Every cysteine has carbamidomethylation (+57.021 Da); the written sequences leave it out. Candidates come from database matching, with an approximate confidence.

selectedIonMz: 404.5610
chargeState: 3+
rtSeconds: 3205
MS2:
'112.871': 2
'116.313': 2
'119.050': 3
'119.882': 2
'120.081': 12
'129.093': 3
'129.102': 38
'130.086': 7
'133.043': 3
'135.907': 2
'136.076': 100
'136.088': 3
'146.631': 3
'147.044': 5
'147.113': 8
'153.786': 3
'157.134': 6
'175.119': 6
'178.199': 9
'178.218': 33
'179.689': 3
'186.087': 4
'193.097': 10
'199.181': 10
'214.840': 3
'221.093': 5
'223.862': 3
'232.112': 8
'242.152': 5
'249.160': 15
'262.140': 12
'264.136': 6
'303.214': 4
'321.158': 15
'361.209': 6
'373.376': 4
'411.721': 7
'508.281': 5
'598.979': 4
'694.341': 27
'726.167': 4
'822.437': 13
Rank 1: YLLKGEFVDK (confident, 99%)
Mods: none; Formula: C58H90N12O16; Precursor mass error: +1.2 ppm; Cleavages seen: 6 of 9; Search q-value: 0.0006; Source protein: Cadherin-5 (CDH5, F6RFA8); Observed mass: 1210.661 Da
Explained peaks: 136.076 (imm. Y) | 129.102 (y1-H2O) | 694.341 (y6) | 249.160 (a2) | 822.437 (y7) | 262.140 (y2) | 120.081 (imm. F) | 147.113 (y1) | 130.086 (y1-NH3) | 411.721 (y7^2) | 361.209 (y3) | 508.281 (y4)

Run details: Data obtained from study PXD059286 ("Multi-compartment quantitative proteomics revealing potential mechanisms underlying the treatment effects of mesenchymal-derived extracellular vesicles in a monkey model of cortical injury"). Sample origin: Macaca mulatta. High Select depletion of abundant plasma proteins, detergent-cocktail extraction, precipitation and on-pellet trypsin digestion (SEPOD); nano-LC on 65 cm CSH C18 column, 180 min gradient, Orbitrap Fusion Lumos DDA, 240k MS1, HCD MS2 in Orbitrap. The sample: material: depleted plasma; health: cortical injury of primary motor cortex; time: 14 days after injury (before second infusion). Cleaved with trypsin. Peptides were fragmented with HCD and the spectra were recorded on Orbitrap Fusion Lumos.